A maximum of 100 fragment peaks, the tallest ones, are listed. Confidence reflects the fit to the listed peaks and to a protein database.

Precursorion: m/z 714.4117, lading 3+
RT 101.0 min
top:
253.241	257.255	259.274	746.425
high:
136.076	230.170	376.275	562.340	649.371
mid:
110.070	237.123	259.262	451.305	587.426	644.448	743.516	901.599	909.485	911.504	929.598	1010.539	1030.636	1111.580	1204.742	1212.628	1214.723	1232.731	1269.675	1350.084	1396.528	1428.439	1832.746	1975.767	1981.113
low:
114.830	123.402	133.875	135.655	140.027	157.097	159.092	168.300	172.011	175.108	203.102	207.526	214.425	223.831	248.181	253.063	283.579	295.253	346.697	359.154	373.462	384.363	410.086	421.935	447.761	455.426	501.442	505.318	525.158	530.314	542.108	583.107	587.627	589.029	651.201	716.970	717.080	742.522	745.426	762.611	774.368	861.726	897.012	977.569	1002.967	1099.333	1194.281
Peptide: (+229.16)-K(+229.16)GVWTTTYPSGEK(+229.16) - 99%
Formula: C90[13C]12H160N19[15N]3O27; Calculated mass: 2140.2137 Da; Explained intensity: 51%; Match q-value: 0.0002
What each peak is: 376.275 = y1+ | 505.318 = y2+ | 562.340 = y3+ | 649.371 = y4+ | 746.425 = y5+ | 909.485 = y6+ | 1010.539 = y7+ | 1111.580 = y8+ | 1212.628 = y9+ | 587.426 = b1+ | 644.448 = b2+ | 743.516 = b3+ | 929.598 = b4+ | 1030.636 = b5+ | 1232.731 = b7+ | 1214.723 = b7-H2O+ | 901.599 = a4+ | 1204.742 = a7+ | 157.097 = int(GV) | 175.108 = int(TT-CO) | 203.102 = int(TT) | 136.076 = immonium Y | 159.092 = immonium W | 230.170 = intact tag

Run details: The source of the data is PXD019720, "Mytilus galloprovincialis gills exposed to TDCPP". Species of origin: Mytilus galloprovincialis. Proteins were digested with trypsin. Tandem mass spectra were obtained on LTQ Orbitrap Elite.